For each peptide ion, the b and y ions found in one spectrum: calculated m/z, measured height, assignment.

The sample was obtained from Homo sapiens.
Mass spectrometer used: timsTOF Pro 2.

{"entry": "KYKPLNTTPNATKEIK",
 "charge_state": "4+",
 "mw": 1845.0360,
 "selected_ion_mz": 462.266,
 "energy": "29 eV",
 "peaks": [[292.1656, 857, "b2"], [309.6947, 736, "y5++"], [389.2395, 129, "y3"], [501.2849, 1000, "y9++"], [517.3344, 971, "y4"], [608.8303, 771, "y11++"], [618.3821, 600, "y5"], [630.3973, 764, "b5"], [665.3617, 414, "b12++"], [665.3723, 450, "y12++"], [689.4192, 250, "y6"], [803.4622, 164, "y7"], [900.5149, 428, "y8"], [946.5356, 593, "b8"]]}

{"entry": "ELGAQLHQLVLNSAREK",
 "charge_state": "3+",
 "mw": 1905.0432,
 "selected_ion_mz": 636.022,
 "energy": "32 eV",
 "peaks": [[432.2565, 176, "y3"], [458.7642, 567, "y8++"], [515.3062, 257, "y9++"], [590.3256, 275, "y5"], [612.3351, 437, "b6"], [647.8649, 518, "y11++"], [704.3686, 1000, "y6"], [704.4070, 469, "y12++"], [768.4363, 450, "y13++"], [803.9548, 140, "y14++"], [817.4526, 329, "y7"], [832.4656, 833, "y15++"], [880.4761, 455, "b16++"], [889.0076, 428, "y16++"], [916.5211, 284, "y8"], [1089.6051, 509, "b10"]]}

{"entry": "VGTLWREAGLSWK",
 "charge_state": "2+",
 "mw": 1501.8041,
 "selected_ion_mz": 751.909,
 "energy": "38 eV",
 "peaks": [[333.1921, 543, "y2"], [371.2289, 866, "b4"], [420.2242, 354, "y3"], [533.3082, 449, "y4"], [557.3082, 992, "b5"], [661.3668, 677, "y6"], [842.4519, 748, "b7"], [913.4890, 165, "b8"], [946.5105, 433, "y8"], [970.5105, 1000, "b9"], [1083.5946, 653, "b10"], [1132.5898, 79, "y9"], [1170.6266, 150, "b11"]]}

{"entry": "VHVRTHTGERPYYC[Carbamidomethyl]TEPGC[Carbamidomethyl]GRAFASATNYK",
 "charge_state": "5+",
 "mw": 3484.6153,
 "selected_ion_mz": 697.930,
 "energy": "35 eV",
 "peaks": [[237.1346, 178, "b2"], [310.1761, 534, "y2"], [365.7090, 843, "b6++"], [424.2191, 508, "y3"], [525.2667, 340, "y4"], [593.3042, 759, "y11++"], [593.3518, 136, "b5"], [673.3195, 523, "y12++"], [683.3359, 319, "y6"], [701.8303, 1000, "y13++"], [730.4107, 278, "b6"], [750.3566, 278, "y14++"], [865.4017, 519, "y16++"], [929.4443, 576, "b15++"], [945.4171, 157, "y17++"], [993.9656, 513, "b16++"], [1157.0068, 649, "y20++"], [1293.0979, 445, "b22++"]]}

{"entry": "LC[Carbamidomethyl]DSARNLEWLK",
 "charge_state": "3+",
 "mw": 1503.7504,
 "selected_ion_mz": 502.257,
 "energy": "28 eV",
 "peaks": [[274.1220, 498, "b2"], [409.1847, 38, "b7++"], [446.2762, 360, "y3"], [465.7267, 502, "b8++"], [476.1810, 331, "b4"], [558.8116, 301, "y9++"], [575.3188, 205, "y4"], [616.3251, 536, "y10++"], [623.2877, 251, "b10++"], [679.8297, 423, "b11++"], [696.3405, 1000, "y11++"], [703.3192, 368, "b6"], [817.3621, 272, "b7"], [1059.4888, 209, "b9"], [1245.5681, 100, "b10"]]}

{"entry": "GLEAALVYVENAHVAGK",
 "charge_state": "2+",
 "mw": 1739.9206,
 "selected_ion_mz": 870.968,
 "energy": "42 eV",
 "peaks": [[300.1554, 492, "b3"], [371.1925, 586, "b4"], [374.2398, 251, "y4"], [442.2296, 309, "b5"], [511.2987, 314, "y5"], [555.3137, 916, "b6"], [582.3358, 293, "y6"], [654.3821, 513, "b7"], [696.3787, 796, "y7"], [817.4454, 555, "b8"], [825.4213, 377, "y8"], [916.5139, 550, "b9"], [924.4897, 519, "y9"], [1087.5531, 1000, "y10"], [1186.6215, 445, "y11"], [1230.6365, 283, "b12"], [1299.7056, 215, "y12"], [1370.7427, 435, "y13"], [1466.7638, 105, "b14"]]}

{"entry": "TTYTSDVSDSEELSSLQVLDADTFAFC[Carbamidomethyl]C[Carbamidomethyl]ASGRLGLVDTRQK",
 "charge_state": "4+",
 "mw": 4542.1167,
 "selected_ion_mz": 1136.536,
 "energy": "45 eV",
 "peaks": [[467.2137, 796, "b4"], [532.3202, 711, "y4"], [554.2457, 486, "b5"], [669.2726, 542, "b6"], [768.3410, 1000, "b7"], [855.3730, 373, "b8"], [916.5211, 444, "y8"], [934.4669, 810, "y16++"], [1043.5197, 838, "y18++"], [1186.4746, 324, "b11"], [1244.5890, 352, "y22++"], [1301.1311, 63, "y23++"], [1315.5172, 437, "b12"], [1350.6653, 761, "y24++"], [1414.6946, 852, "y25++"], [1428.6013, 246, "b13"], [1471.2366, 556, "y26++"], [1514.7526, 789, "y27++"]]}

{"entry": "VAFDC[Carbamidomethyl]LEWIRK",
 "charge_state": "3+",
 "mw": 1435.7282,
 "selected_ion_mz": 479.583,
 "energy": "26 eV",
 "peaks": [[303.2139, 606, "y2"], [416.2980, 232, "y3"], [422.7556, 631, "y6++"], [502.7709, 500, "y7++"], [560.2844, 752, "y8++"], [602.3773, 616, "y4"], [633.8186, 1000, "y9++"], [669.3372, 525, "y10++"], [731.4199, 369, "y5"], [844.5040, 308, "y6"], [1004.5346, 424, "y7"], [1119.5615, 515, "y8"]]}

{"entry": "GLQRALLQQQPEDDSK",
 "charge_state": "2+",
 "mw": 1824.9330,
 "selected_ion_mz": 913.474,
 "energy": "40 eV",
 "peaks": [[234.1448, 95, "y2"], [464.1987, 750, "y4"], [639.3937, 1000, "b6"], [690.2941, 957, "y6"], [752.4777, 638, "b7"], [818.3527, 793, "y7"], [880.5363, 224, "b8"], [1074.4698, 466, "y9"], [1136.6534, 957, "b10"], [1371.6750, 698, "y12"], [1477.7758, 172, "b13"]]}

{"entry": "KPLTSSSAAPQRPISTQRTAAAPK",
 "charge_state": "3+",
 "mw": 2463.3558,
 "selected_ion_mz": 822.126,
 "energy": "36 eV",
 "peaks": [[244.1656, 711, "y2"], [698.9046, 364, "y13++"], [811.9467, 653, "b16++"], [843.4570, 537, "b9"], [846.9788, 752, "y16++"], [882.4974, 1000, "y17++"], [943.5320, 785, "y9"], [969.5294, 397, "y19++"], [1063.5692, 917, "y21++"], [1120.1113, 810, "y22++"], [1168.6377, 735, "y23++"], [1240.7008, 281, "y12"]]}

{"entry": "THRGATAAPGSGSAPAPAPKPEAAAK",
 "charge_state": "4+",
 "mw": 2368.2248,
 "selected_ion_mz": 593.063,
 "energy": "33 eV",
 "peaks": [[348.1828, 535, "b7++"], [360.2242, 672, "y4"], [383.7014, 575, "b8++"], [490.2822, 782, "y10++"], [574.3271, 759, "y12++"], [586.3195, 517, "y6"], [609.8457, 776, "y13++"], [624.3212, 782, "b6"], [653.3617, 1000, "y14++"], [695.3583, 586, "b7"], [714.4145, 247, "y7"], [725.3884, 552, "y16++"], [753.8992, 598, "y17++"], [766.3954, 425, "b8"], [802.4255, 638, "y18++"], [811.4672, 379, "y8"], [882.5043, 374, "y9"], [979.5571, 477, "y10"], [1050.5942, 149, "y11"], [1147.6470, 454, "y12"], [1218.6841, 517, "y13"]]}

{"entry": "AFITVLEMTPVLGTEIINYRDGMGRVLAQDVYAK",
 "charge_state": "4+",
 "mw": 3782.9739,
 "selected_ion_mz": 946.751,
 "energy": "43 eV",
 "peaks": [[433.2445, 284, "b4"], [532.3130, 303, "b5"], [645.3970, 548, "b6"], [761.8878, 665, "y14++"], [774.4396, 335, "b7"], [905.4801, 677, "b8"], [907.4883, 548, "y8"], [1006.5278, 1000, "b9"], [1006.5568, 226, "y9"], [1202.6489, 245, "b11"], [1219.6793, 219, "y11"], [1235.1313, 749, "y22++"], [1440.2578, 316, "y26++"]]}